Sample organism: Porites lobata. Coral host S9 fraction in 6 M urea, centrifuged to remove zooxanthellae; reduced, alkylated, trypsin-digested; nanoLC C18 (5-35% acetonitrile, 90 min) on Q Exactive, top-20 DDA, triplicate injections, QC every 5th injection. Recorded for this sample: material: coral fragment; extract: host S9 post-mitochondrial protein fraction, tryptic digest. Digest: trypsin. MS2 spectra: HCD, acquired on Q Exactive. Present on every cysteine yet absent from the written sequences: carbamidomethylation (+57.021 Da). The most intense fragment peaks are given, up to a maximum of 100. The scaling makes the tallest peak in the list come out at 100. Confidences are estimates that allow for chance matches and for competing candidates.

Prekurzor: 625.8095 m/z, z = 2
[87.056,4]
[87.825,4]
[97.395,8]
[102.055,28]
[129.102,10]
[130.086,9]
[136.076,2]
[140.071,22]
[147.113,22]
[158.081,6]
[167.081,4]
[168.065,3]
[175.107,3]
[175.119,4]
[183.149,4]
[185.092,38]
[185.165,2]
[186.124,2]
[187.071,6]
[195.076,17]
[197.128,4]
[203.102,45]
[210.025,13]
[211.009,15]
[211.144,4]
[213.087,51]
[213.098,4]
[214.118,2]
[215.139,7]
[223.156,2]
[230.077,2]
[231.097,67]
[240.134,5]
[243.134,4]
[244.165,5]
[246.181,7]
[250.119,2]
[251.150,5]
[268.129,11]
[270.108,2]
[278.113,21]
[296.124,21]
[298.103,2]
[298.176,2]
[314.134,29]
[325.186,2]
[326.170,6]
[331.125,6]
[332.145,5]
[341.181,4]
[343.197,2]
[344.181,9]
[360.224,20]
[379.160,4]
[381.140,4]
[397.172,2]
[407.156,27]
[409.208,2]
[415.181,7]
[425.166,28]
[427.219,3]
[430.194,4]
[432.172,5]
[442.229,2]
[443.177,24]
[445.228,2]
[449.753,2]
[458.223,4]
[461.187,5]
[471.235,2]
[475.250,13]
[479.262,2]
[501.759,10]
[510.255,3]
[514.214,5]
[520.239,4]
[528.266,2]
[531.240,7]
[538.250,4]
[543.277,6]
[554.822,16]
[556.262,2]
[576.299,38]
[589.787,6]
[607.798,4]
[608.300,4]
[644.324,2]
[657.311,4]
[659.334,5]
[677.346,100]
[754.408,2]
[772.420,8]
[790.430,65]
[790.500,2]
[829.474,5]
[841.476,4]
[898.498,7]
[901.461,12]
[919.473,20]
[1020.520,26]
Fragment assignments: 147.11 y1 +K; 246.18 y2 +V; 360.22 y3 +N; 475.25 y4 +D; 576.30 y5 +T; 677.35 y6 +T; 790.43 y7 +L; 919.47 y8 +E; 1020.52 y9 +T; 231.10 b2 +ET; 332.15 b3 +T; 461.19 b4 +E; 129.10 y1-H2O; 130.09 y1-NH3; 343.20 y3-NH3; 458.22 y4-NH3; 659.33 y6-H2O; 772.42 y7-H2O; 901.46 y8-H2O; 501.76 y9-H2O++; 213.09 b2-H2O; 314.13 b3-H2O; 443.18 b4-H2O; 556.26 b5-H2O; 657.31 b6-H2O; 102.06 a1; 203.10 a2; 186.12 internal-NV-CO; 197.13 internal-LT-H2O; 214.12 internal-NV; 215.14 internal-LT; 230.08 internal-DN; 243.13 internal-EL; 326.17 internal-TEL-H2O; 331.13 internal-TDN; 344.18 internal-TEL; 430.19 internal-TDNV; 432.17 internal-TTDN; 445.23 internal-TTEL; 87.06 N immonium
Possible identities:
1) ETTELTTDNVK (prob. 99%)
PTMs: none
Calculated monoisotopic mass: 1249.6038 Da
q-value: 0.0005
Protein: Protein disulfide-isomerase (PLOB_00012322, A0ABN8QYD3)
Residues: 332-342
Observed mass: 1249.604 Da
Specificity: one end was not made by the enzyme